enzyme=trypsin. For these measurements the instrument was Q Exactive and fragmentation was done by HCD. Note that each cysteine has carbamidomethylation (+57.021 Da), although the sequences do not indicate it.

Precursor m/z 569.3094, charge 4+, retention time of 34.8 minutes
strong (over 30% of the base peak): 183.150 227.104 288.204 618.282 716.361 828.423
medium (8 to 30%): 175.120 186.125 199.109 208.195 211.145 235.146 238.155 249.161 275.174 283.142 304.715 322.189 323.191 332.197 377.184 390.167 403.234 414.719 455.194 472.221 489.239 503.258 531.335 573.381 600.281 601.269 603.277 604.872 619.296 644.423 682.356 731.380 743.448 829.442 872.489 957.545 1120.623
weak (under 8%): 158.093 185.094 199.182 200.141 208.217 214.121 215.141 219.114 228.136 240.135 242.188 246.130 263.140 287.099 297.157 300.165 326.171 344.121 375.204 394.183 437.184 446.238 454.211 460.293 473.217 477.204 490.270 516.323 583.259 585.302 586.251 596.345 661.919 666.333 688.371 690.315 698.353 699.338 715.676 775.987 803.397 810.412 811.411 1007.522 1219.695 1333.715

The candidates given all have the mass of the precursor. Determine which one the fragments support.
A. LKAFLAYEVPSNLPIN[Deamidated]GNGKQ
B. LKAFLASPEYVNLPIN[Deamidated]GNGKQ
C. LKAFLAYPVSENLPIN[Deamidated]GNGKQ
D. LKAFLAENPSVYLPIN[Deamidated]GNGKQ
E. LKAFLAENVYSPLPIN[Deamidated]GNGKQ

LKAFLASPEYVNLPIN[Deamidated]GNGKQ, labeled B. In terms of matched b and y ions, the counts are 14 for A, 16 for B, 14 for C, 13 for D and 13 for E.

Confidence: 0.98
Fragment ions: 242.188 -> b2, 275.174 -> y2, 287.099 -> N[Deamidated]GN internal, 332.197 -> y3, 344.121 -> N[Deamidated]GNG internal, 377.184 -> YVN internal, 390.167 -> PEY internal, 403.234 -> AFLA internal, 414.719 -> y8^2, 446.238 -> y4, 460.293 -> b4, 477.204 -> SPEY internal, 489.239 -> PEYV internal, 490.270 -> YVNL internal, 503.258 -> y5, 573.381 -> b5, 601.269 -> y6-17, 603.277 -> PEYVN internal, 618.282 -> y6, 644.423 -> b6, 731.380 -> y7, 811.411 -> y8-17, 828.423 -> y8, 957.545 -> b9, 1120.623 -> b10, 1219.695 -> b11, 1333.715 -> b12